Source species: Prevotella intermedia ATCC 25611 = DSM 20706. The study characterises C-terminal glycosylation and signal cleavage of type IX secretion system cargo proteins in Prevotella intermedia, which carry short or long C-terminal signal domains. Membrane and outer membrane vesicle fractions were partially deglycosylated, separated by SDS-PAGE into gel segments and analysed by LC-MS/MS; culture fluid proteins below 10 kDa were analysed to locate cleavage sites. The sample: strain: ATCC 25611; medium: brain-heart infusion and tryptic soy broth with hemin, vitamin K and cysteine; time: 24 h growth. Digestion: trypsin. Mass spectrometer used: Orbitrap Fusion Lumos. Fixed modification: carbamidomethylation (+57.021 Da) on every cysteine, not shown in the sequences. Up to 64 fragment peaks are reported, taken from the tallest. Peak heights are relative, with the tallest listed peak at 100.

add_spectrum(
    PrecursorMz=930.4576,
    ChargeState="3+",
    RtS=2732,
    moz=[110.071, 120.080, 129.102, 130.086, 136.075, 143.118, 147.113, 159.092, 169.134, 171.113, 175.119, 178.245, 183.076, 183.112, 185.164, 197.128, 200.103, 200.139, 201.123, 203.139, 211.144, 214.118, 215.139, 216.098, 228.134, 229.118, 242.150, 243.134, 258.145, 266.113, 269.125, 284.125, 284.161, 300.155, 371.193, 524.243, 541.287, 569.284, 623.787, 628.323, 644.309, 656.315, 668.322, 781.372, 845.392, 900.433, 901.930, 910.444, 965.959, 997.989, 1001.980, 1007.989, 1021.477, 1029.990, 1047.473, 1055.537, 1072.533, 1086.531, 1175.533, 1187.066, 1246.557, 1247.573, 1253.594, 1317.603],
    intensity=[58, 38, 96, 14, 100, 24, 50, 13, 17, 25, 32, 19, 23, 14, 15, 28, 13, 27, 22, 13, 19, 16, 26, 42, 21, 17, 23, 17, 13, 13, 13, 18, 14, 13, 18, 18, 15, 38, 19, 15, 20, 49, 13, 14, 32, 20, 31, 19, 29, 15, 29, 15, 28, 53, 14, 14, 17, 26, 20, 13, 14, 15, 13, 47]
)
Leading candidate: VGGAFHSPFM[+15.9949]QAAKDELQAGIEATNIA - 98%
Molecular formula: C122H189N33O40S | Mass error: +0.7 ppm | Backbone bonds with an ion: 14 of 26 | Protein's organism: Prevotella intermedia | Peptide ends: one end was not made by the enzyme | Stretches of unproven order: V1-G3, A4-H6, P8-F9, K14-E16, A19-G20, E22-N25, I26-A27
Assigned peaks: 203.139 [y2], 214.118 [b3], 569.284 [b6], 656.315 [b7], 900.433 [b9], 1047.473 [b10], 524.243 [b10²⁺], 1175.533 [b11], 1246.557 [b12], 623.787 [b12²⁺], 1317.603 [b13], 845.392 [b16²⁺], 901.930 [b17²⁺], 965.959 [b18²⁺], 1029.990 [b20²⁺], 1086.531 [b21²⁺], 300.155 [y3-NH3], 1021.477 [b20-NH3²⁺], 129.102 [a2], 541.287 [a6], 628.323 [a7], 143.118 [int(GI-CO)], 171.113 [int(GI)], 200.103 [int(QA)], 200.139 [int(AK)], 215.139 [int(EL-CO)], 216.098 [int(TN)], 228.134 [int(NI)], 242.150 [int(LQ)], 243.134 [int(EL)], 371.193 [int(ELQ)], 110.071 [imm. H], 120.080 [imm. F]